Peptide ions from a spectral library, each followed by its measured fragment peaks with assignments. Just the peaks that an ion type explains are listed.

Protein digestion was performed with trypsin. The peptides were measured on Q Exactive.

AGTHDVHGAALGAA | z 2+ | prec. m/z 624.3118
101.072  71 <a2>
110.072  91 <imm. H>
129.066  147 <b2>
161.092  94 <y2>
171.113  65 <int(LG)>
200.103  42 <y3-H2O>
218.114  57 <y3>
242.150  72 <int(ALG)>
313.186  27 <y4-H2O>
331.198  28 <y4>
359.667  100 <b7++>
379.173  48 <b8-H2O++>
388.178  420 <b8++>
414.692  123 <b9-H2O++>
423.697  999 <b9++>
450.208  112 <b10-H2O++>
459.215  981 <b10++>
482.199  93 <b5>
506.750  24 <b11-H2O++>
515.757  87 <b11++>
535.262  52 <b12-H2O++>
544.268  257 <b12++>
553.277  29 <a6>
563.258  23 <b6-H2O>
579.784  23 <b13++>
581.269  86 <b6>
690.332  35 <a7>
718.328  71 <b7>
775.346  43 <b8>
818.390  31 <a9>
846.387  108 <b9>
889.427  26 <a10>
917.423  180 <b10>
1030.511  29 <b11>
1087.530  39 <b12>
Estimated confidence: very high, 99%